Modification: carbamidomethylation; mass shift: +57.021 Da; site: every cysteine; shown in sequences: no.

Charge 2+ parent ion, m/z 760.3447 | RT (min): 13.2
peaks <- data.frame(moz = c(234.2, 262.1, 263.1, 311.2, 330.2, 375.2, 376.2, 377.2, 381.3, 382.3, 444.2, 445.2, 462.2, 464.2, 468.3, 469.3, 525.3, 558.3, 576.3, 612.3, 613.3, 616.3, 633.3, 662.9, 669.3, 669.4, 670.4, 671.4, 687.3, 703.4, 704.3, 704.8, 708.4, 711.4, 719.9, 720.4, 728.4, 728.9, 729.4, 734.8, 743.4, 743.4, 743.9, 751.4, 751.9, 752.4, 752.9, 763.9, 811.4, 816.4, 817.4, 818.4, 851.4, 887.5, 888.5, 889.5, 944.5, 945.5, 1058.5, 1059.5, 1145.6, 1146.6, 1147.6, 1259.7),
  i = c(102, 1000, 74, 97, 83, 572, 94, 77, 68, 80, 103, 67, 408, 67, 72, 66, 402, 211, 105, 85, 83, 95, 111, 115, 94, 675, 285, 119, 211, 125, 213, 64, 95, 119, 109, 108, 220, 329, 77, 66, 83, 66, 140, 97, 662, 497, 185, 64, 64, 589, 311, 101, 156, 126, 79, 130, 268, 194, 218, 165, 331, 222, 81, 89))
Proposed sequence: NM(ox)ISNGAFGSGSFSK
How sure: confident, 99%
Mods: oxidation on M2; Mass error: -1.6 ppm; Bond coverage: 13 of 14; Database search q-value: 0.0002; Precursor neutral mass: 1518.675 Da; Stretches of unproven order: S14-K15
Labelled peaks:
| m/z | ion |
|---|---|
| 234.2 | y2 |
| 381.3 | y3 |
| 468.3 | y4 |
| 525.3 | y5 |
| 612.3 | y6 |
| 669.4 | y7 |
| 816.4 | y8 |
| 887.5 | y9 |
| 944.5 | y10 |
| 1058.5 | y11 |
| 1145.6 | y12 |
| 703.4 | y14(2+) |
| 262.1 | b2 |
| 375.2 | b3 |
| 462.2 | b4 |
| 576.3 | b5 |
| 633.3 | b6 |
| 704.3 | b7 |
| 851.4 | b8 |
| 444.2 | b4-H2O |
| 558.3 | b5-H2O |
| 616.3 | b6-NH3 |
| 687.3 | b7-NH3 |
| 751.4 | precursor-H2O(2+) |
| 376.2 | b3 isotope |
| 670.4 | y7 isotope |
| 817.4 | y8 isotope |
| 888.5 | y9 isotope |
| 945.5 | y10 isotope |
| 1059.5 | y11 isotope |
| 1146.6 | y12 isotope |

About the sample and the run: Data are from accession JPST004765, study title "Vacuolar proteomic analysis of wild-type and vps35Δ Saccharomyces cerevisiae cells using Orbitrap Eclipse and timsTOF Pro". The sample was prepared from Saccharomyces cerevisiae. Proteins were proteolysed with trypsin. Fragments were measured at unit resolution, so match them within 0.5 m/z.